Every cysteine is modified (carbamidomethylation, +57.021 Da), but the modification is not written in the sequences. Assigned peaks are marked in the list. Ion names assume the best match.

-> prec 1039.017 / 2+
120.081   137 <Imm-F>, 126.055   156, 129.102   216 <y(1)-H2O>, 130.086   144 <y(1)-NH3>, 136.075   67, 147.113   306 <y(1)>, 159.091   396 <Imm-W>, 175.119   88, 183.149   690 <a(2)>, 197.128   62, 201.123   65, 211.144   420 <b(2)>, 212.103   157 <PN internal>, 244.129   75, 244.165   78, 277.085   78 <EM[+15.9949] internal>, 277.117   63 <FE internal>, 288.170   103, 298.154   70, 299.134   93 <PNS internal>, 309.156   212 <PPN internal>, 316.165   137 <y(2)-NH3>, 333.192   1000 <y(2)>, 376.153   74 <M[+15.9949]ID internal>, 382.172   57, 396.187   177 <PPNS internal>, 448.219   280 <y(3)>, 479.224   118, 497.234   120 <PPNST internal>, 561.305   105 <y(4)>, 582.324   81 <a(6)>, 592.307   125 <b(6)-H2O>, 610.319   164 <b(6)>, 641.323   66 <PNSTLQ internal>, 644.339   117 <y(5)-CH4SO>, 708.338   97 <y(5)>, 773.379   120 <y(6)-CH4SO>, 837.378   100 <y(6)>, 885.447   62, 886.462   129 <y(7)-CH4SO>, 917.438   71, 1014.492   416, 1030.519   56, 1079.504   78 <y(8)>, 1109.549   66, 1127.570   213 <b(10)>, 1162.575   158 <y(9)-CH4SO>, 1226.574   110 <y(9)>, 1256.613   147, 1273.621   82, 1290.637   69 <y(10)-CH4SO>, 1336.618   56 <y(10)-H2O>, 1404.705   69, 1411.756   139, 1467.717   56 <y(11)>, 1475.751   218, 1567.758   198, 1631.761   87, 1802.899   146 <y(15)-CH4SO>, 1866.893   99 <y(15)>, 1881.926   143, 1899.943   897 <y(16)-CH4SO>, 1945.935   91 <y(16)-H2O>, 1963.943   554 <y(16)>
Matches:
- IPPNSTLQFEIEM[+15.9949]IDWK, probability 99%
Modifications: oxidation on M13; Formula: C95H145N21O29S; Intensity explained: 76%; Backbone bonds with an ion: 12 of 16; Protein: peptidylprolyl isomerase (LOC118269798, A0A2H1W3B0); Organism: Spodoptera frugiperda

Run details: Organisms in this study: Spodoptera frugiperda and Trichoplusia ni. Conditions of this sample: strain: Sf21; material: cells; extract: tryptic peptides, high pH reversed-phase prefractionated; method: MaxQuant Andromeda peak list, HCD FTMS. Proteins were cut into peptides with trypsin. Charge deconvolution was applied to those fragments whose charge was readable.